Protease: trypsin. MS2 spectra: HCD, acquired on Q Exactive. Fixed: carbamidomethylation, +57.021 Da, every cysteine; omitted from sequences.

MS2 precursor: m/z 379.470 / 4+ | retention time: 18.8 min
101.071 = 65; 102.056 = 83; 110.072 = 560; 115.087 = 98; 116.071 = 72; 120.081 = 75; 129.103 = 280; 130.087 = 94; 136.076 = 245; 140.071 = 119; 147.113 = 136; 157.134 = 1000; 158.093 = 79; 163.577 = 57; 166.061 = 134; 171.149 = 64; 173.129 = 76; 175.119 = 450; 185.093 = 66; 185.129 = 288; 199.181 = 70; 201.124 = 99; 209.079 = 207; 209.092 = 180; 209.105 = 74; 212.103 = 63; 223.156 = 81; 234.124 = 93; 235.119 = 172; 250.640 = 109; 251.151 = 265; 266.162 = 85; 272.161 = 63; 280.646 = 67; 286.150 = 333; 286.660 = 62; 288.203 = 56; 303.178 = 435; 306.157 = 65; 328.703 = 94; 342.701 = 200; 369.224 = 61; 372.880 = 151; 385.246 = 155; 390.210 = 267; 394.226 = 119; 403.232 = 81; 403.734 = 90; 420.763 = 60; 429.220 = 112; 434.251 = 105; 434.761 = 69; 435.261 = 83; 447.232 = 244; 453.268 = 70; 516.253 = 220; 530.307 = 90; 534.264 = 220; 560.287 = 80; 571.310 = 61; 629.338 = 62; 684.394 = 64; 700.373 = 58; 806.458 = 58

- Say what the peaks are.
  a2+ at 157.134 | imm. H at 110.072 | y1+ at 175.119 | y2+ at 303.178 | y2-NH3+ at 286.150 | b2+ at 185.129 | y3+ at 390.210 | int. LH at 251.151 | y4+ at 447.232 | y5+ at 534.264 | y5-H2O+ at 516.253 | int. PH at 235.119 | y4-H2O+ at 429.220 | int. KPHA at 434.251 | int. IS at 201.124 | int. HK at 266.162 | int. LH-CO at 223.156 | y1-NH3+ at 158.093 | int. IS-CO at 173.129 | int. HA at 209.105 | b8++ at 434.761 | imm. Q at 101.071 | int. PHA at 306.157 | int. AIS at 272.161 | y6-H2O+ at 629.338 | y7-H2O+ at 700.373

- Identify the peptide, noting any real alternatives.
  AILHKPHAISGSQR - almost certain, 99%

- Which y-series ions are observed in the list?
  y1, y2, y3, y4 and y5.